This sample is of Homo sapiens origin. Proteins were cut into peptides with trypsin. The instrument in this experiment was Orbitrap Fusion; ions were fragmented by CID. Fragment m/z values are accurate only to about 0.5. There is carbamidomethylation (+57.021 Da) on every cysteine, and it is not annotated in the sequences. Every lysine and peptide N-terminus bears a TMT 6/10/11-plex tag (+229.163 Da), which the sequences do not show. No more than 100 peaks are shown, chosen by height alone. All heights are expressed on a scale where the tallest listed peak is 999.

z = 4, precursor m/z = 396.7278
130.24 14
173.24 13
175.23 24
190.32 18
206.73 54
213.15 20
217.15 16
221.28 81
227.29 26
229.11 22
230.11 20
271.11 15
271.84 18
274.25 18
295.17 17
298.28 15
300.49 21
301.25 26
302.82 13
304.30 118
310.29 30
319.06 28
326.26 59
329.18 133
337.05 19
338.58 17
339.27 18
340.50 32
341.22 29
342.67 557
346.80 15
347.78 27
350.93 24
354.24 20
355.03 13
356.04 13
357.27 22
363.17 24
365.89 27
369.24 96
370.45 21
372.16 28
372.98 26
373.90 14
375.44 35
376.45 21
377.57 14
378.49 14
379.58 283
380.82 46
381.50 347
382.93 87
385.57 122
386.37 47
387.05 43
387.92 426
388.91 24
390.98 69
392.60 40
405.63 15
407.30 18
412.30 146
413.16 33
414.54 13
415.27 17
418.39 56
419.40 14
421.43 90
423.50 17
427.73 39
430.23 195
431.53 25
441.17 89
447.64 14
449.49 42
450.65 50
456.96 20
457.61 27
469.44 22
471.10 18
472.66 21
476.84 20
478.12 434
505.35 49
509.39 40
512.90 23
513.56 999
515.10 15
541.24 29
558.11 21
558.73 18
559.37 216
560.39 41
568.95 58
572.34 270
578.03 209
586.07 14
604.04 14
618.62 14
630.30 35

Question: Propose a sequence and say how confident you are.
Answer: VTEALRPFHER
How sure: strong

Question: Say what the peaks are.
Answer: 441.17 y3 +HER, 221.28 y3++, 421.43 y6++ +RPF, 478.12 y7++ +L, 513.56 y8++ +A, 342.67 y8+++, 578.03 y9++ +E, 385.57 y9+++, 329.18 b1 +V, 430.23 b2 +T, 559.37 b3 +E, 630.30 b4 +A, 572.34 b8++, 541.24 b3-H2O, 301.25 a1, 412.30 y6-H2O++ or b2-H2O, 560.39 b3 iso1

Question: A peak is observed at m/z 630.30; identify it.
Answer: That's b4 at m/z 630.30, in other words the first 4 residues (VTEA), charge 1+.

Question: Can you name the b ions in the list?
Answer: b1, b2, b3, b4 and b8.